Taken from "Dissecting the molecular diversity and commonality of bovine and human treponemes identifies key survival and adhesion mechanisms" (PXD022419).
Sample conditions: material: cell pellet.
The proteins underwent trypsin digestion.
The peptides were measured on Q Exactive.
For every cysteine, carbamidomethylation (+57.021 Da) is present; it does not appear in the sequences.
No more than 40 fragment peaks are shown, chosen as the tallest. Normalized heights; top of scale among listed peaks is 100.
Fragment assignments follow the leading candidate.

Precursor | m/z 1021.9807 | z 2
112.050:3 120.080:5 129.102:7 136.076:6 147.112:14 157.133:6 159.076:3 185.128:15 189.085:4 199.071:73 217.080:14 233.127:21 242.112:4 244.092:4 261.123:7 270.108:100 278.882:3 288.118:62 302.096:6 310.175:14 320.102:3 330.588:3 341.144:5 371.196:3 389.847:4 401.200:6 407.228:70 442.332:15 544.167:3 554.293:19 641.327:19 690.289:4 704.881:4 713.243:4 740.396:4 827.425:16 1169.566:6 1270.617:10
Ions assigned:
147.112  y1
310.175  y2
407.228  y3
554.293  y4
641.327  y5
740.396  y6
827.425  y7
1169.566  y10
1270.617  y11
217.080  b2
288.118  b3
401.200  b4
129.102  y1-H2O
199.071  b2-H2O
270.108  b3-H2O
189.085  a2
157.133  internal AL-CO
185.128  internal AL
233.127  internal PY-CO
261.123  internal PY
302.096  internal ADD
120.080  Imm-F
136.076  Imm-Y
Suggested sequence: DTALADDATDNLSVSFPYK (0.99)
Modifications: none
Elemental formula: C89H135N21O34
Calculated monoisotopic mass: 2041.9480 Da
Mass error: -0.6 ppm
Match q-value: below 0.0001
Protein match: Uncharacterized protein (HMPREF9195_00406, A0AA87NSL6)
Protein positions: 213-231